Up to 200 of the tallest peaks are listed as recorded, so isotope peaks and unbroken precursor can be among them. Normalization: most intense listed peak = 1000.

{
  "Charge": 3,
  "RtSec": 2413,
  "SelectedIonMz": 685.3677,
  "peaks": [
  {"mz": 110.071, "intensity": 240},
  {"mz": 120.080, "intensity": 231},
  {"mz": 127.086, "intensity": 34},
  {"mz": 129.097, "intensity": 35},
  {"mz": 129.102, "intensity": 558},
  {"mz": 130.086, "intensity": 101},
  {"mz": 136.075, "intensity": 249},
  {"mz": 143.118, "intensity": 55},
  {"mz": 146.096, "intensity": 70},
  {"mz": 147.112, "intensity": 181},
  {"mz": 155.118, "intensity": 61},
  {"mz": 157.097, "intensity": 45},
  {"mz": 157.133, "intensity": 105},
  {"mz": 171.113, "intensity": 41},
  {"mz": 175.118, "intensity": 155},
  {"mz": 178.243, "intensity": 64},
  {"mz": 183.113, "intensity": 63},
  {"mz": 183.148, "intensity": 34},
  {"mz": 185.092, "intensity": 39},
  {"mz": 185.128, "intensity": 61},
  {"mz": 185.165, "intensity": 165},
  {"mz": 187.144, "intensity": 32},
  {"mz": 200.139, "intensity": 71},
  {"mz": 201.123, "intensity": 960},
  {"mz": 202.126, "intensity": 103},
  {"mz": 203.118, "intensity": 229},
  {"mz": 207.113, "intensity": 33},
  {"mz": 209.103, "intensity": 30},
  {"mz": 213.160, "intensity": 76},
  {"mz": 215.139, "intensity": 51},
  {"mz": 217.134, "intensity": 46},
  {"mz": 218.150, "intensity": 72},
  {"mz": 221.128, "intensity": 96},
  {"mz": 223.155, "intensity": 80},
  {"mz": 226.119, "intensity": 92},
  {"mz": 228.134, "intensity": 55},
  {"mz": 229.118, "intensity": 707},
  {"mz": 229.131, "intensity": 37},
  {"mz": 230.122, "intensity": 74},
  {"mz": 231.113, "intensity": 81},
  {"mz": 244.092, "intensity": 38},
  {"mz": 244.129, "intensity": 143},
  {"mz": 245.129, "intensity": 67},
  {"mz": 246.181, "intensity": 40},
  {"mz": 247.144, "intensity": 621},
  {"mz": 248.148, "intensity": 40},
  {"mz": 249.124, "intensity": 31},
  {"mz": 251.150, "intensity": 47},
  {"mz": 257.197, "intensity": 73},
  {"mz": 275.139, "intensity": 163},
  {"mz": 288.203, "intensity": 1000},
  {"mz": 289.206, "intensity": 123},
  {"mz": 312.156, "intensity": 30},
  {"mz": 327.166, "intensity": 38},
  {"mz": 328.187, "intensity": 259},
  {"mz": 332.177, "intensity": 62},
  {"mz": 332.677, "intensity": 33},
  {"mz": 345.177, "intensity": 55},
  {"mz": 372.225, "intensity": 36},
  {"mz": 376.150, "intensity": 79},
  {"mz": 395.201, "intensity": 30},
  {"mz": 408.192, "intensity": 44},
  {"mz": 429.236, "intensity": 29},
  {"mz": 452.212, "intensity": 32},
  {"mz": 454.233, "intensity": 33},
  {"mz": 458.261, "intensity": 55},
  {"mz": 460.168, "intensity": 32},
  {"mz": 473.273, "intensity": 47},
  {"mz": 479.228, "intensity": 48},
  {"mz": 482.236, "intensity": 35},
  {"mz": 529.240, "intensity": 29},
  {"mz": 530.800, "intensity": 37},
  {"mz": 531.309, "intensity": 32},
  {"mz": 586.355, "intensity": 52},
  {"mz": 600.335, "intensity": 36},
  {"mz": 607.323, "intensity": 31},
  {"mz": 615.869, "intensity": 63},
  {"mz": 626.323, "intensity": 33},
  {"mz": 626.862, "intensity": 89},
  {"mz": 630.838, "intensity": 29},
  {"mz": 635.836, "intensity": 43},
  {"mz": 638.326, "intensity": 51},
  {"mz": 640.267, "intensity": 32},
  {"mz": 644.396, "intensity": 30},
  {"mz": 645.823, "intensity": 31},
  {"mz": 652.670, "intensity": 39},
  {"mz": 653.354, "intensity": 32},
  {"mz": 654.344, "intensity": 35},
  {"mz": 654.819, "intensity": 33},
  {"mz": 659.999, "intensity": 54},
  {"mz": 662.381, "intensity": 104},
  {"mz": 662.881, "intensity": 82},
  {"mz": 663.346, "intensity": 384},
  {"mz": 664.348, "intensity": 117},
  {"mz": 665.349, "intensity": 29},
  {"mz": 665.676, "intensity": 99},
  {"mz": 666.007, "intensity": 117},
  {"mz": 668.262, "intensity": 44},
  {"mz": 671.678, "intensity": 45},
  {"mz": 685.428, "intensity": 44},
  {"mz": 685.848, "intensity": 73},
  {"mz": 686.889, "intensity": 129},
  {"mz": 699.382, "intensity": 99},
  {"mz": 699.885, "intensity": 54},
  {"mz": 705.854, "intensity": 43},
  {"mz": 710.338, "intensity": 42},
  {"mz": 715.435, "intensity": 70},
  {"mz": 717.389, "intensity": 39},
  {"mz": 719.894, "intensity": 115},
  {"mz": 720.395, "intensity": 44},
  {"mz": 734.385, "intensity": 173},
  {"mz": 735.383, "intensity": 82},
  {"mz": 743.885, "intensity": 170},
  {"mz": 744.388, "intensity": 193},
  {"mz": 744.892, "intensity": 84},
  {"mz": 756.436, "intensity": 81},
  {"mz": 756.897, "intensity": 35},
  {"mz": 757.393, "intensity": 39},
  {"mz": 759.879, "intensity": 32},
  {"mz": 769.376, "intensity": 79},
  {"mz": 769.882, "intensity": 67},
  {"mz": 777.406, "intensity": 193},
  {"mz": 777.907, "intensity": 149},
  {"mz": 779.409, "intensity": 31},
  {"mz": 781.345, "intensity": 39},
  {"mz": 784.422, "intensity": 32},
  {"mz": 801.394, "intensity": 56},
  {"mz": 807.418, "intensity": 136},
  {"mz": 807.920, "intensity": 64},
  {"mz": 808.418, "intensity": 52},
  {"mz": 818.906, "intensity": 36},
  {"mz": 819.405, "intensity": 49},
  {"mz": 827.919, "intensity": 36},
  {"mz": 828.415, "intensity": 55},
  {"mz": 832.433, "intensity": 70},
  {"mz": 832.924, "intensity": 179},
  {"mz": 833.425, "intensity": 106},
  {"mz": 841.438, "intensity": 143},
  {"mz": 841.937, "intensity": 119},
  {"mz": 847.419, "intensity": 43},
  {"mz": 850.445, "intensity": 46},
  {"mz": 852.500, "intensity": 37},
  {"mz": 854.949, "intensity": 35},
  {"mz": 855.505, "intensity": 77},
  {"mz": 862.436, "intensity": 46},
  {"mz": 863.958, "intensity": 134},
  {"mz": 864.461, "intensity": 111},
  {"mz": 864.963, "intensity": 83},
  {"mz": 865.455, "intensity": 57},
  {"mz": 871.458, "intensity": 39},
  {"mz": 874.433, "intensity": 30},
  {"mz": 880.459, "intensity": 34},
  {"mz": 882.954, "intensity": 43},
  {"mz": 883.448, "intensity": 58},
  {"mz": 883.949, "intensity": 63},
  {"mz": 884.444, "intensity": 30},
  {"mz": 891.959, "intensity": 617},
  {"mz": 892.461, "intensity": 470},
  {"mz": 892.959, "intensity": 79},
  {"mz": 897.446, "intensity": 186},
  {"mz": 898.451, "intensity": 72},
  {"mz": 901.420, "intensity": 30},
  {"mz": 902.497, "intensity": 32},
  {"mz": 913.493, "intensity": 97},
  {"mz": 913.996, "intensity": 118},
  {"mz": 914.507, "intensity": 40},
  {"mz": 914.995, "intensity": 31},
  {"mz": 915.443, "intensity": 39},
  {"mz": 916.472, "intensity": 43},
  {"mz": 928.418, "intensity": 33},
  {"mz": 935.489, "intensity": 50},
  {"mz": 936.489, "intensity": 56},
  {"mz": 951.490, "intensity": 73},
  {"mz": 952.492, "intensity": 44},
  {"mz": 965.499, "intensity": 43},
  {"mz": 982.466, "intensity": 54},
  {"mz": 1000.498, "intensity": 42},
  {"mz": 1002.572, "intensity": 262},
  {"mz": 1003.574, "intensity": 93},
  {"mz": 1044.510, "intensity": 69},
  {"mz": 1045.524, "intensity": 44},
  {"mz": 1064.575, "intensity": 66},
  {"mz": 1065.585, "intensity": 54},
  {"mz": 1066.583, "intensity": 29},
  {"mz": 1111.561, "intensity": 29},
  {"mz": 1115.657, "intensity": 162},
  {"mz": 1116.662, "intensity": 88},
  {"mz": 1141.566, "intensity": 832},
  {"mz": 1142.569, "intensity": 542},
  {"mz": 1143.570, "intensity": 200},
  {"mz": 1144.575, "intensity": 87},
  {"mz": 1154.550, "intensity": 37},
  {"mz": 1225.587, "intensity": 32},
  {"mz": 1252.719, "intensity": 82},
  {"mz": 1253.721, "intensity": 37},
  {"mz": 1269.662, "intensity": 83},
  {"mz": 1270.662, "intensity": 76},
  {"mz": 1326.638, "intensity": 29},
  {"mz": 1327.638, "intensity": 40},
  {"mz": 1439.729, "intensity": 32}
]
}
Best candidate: DIVLTDKKPFYAPYDIR - very high, 99%
Elemental formula: C97H148N22O27 | Intensity explained: 46% | Bond coverage: 13 of 16 | Residues whose order the peaks leave open: D1-I2, P13-D15
Labelled peaks:
175.118: y1
288.203: y2
663.346: y5
332.177: y5(2+)
734.385: y6
897.446: y7
1044.510: y8
1141.566: y9
1269.662: y10
699.382: y11(2+)
756.897: y12(2+)
807.418: y13(2+)
863.958: y14(2+)
913.493: y15(2+)
229.118: b2
328.187: b3
275.139: y4-NH3(2+)
626.323: y10-H2O(2+)
854.949: y14-H2O(2+)
201.123: a2
185.165: internal IV-CO
187.144: internal LT-CO
213.160: internal IV
215.139: internal LT
217.134: internal PF-CO
244.129: internal DK
245.129: internal PF
257.197: internal KK
327.166: internal TDK-H2O
345.177: internal TDK
372.225: internal DKK
376.150: internal PYD
408.192: internal PFY
429.236: internal VLTD
458.261: internal LTDK
473.273: internal TDKK
479.228: internal PFYA
120.080: F immonium
136.075: Y immonium
202.126: a2 M+1
230.122: b2 M+1
289.206: y2 M+1
332.677: y5(2+) M+1
664.348: y5 M+1
665.349: y5 M+2
699.885: y11(2+) M+1
735.383: y6 M+1
757.393: y12(2+) M+1
807.920: y13(2+) M+1
808.418: y13(2+) M+2
864.461: y14(2+) M+1
864.963: y14(2+) M+2
898.451: y7 M+1
913.996: y15(2+) M+1
1142.569: y9 M+1
1143.570: y9 M+2
1144.575: y9 M+3
1270.662: y10 M+1

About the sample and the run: Derived from Prevotella intermedia ATCC 25611 = DSM 20706. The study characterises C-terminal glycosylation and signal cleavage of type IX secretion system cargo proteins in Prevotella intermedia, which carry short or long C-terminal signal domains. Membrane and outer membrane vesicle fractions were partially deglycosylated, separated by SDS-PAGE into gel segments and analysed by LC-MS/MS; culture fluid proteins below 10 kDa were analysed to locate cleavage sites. Anaerobic culture 24 h; membrane, vesicle and culture fluid fractions; partial TFMS deglycosylation; SDS-PAGE into 12 gel segments, in-gel trypsin digestion; nanoLC-MS/MS on Orbitrap Fusion Lumos with FAIMS (-25/-45 V), HCD and targeted CID. Sample details: strain: ATCC 25611; medium: brain-heart infusion and tryptic soy broth with hemin, vitamin K and cysteine; time: 24 h growth. Digestion: trypsin. MS used: Orbitrap Fusion Lumos.